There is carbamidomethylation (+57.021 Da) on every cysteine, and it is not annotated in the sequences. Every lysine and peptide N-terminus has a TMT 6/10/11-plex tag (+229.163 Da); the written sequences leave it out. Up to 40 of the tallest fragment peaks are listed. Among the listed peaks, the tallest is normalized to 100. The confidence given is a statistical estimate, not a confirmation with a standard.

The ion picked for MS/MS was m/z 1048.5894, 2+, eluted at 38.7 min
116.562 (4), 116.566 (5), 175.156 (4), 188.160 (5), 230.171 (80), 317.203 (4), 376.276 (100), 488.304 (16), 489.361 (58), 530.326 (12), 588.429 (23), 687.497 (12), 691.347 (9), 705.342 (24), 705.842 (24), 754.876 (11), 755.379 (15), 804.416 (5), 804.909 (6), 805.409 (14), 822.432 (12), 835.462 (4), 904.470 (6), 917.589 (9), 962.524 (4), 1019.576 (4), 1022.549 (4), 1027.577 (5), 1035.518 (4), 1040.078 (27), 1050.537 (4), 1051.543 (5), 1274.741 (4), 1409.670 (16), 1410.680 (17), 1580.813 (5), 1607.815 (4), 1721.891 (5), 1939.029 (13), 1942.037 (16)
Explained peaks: 376.276 = y1 +K, 489.361 = y2 +I, 588.429 = y3 +V, 687.497 = y4 +V, 917.589 = y6 +TE, 1274.741 = y9 +VEE, 317.203 = b1 +S, 530.326 = b3 +GR, 822.432 = b5 +YE, 1050.537 = b7 +VE, 1409.670 = b10 +ETE, 705.342 = b10++, 754.876 = b11++ +V, 1607.815 = b12 +V, 804.416 = b12++, 805.409 = b5-NH3, 904.470 = b6-NH3, 1022.549 = a7, 1040.078 = parent-NH3++, 230.171 = intact tag, 705.842 = b10++ isotope, 755.379 = b11++ isotope, 1051.543 = b7 isotope, 1410.680 = b10 isotope
Suggested sequence: SGRYEVEETEVVIK
Confidence in the match: 0.99
Lower-ranked matches: none found
Molecular formula: C87[13C]8H156N20[15N]2O30
Monoisotopic mass: 2095.1567 Da
Matched intensity: 82%
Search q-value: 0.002
Observed mass: 2095.164 Da

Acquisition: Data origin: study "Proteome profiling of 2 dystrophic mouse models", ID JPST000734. The sample originates from Mus musculus. The digest was prepared with trypsin. Tandem mass spectra were obtained on Q Exactive by means of HCD fragmentation.